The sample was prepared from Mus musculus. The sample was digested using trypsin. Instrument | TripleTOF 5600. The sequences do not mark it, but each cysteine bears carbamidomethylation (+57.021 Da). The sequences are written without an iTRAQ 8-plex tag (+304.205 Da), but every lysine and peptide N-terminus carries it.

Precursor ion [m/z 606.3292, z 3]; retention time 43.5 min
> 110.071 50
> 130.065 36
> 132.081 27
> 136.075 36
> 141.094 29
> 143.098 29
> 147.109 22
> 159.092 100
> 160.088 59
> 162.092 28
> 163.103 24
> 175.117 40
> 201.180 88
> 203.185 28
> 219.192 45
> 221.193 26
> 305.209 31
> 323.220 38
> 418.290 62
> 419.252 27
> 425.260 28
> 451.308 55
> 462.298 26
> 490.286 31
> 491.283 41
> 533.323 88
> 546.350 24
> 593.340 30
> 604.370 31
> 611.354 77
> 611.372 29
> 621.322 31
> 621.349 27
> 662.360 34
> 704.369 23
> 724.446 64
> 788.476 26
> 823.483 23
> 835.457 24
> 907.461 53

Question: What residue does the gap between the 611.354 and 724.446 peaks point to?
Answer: Observed 113.092, residue mass 113.084, matched to leucine or isoleucine (L/I).

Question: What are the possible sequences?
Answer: {"LDETSGWLSVLHR": "99%"}

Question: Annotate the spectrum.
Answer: immonium H = 110.071, immonium W = 159.092, y1 = 175.117, whole tag = 305.209, b1 = 418.290, y3 = 425.260, b2 = 533.323, y5-H2O = 593.340, y5 = 611.354, b3 = 662.360, y6 = 724.446, b6 = 907.461